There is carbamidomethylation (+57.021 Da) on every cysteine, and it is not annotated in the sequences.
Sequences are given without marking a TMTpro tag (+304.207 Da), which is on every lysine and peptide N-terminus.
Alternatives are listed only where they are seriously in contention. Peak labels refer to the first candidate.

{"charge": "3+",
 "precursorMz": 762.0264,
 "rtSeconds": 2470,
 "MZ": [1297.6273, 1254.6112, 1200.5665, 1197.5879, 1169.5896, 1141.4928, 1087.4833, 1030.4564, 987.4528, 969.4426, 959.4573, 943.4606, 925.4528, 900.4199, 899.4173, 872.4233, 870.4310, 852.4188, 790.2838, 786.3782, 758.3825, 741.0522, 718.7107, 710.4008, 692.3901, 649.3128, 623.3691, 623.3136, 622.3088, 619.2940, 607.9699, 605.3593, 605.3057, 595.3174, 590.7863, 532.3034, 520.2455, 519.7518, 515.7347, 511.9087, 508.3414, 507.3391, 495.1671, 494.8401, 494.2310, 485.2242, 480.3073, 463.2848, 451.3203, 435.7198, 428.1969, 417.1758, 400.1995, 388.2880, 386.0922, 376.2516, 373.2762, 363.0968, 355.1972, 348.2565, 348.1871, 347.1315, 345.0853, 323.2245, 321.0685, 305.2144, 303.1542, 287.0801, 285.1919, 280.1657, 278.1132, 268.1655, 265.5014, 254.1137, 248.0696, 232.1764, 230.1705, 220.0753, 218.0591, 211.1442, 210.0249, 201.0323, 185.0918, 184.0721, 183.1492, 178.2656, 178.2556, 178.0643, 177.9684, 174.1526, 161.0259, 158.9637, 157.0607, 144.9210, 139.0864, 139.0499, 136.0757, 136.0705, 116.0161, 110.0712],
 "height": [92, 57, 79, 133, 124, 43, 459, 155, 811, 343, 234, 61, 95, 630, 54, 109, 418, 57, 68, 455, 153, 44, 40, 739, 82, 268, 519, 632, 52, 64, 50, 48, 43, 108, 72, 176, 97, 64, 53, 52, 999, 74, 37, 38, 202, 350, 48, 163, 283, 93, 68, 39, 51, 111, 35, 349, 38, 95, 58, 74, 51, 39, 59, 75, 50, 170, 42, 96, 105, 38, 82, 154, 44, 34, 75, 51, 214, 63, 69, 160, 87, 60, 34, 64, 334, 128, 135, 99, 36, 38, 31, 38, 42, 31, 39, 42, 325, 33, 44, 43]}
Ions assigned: y2 at 508.3414, b6 at 987.4528, y4 at 710.4008, b3 at 623.3136, b5 at 900.4199, y3 at 623.3691, y7 at 1087.4833, b4 at 786.3782, y5 at 870.4310, b1 at 376.2516, b6-18 at 969.4426, internal PL-28 at 183.1492, Y immonium at 136.0757, y1 at 451.3203, y9^2 at 649.3128, a6 at 959.4573, whole tag at 305.2144, b2 at 463.2848, internal PL at 211.1442, y6 at 1030.4564, internal PLG at 268.1655, a4 at 758.3825, b8 at 1197.5879, a8 at 1169.5896, a5 at 872.4233, a3 at 595.3174, internal CSD at 363.0968, y5^2 at 435.7198, y9 at 1297.6273, y4-18 at 692.3901, internal YN at 278.1132, y8 at 1200.5665, internal SC at 248.0696, a1 at 348.2565, internal GC at 218.0591, internal PLGC at 428.1969, internal SC-28 at 220.0753, internal CSD-18 at 345.0853, internal SPLG at 355.1972, y5-18 at 852.4188, b9 at 1254.6112, y6^2 at 515.7347, internal CC at 321.0685, y3-18 at 605.3593, b3-18 at 605.3057, internal SP at 185.0918
ID: ASCYNSPLGCCSDGK (prob. 0.99)
Formula: C81[13C]14H152N22[15N]4O32S3
Theoretical neutral mass: 2283.0579 Da
Error: -0.2 ppm
Cleavages seen: 14 of 14
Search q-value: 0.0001
Source protein: Agrin (Agrn, A2ASQ1)
Location: 987-1001
Neutral mass: 2283.057 Da
Residues whose order the peaks leave open: none

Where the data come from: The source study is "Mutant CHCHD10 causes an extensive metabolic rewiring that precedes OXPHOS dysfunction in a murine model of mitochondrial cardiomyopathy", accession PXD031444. Organism: Mus musculus. The sample: material: heart. Digestion was done with trypsin. Acquired on Orbitrap Fusion Lumos with HCD.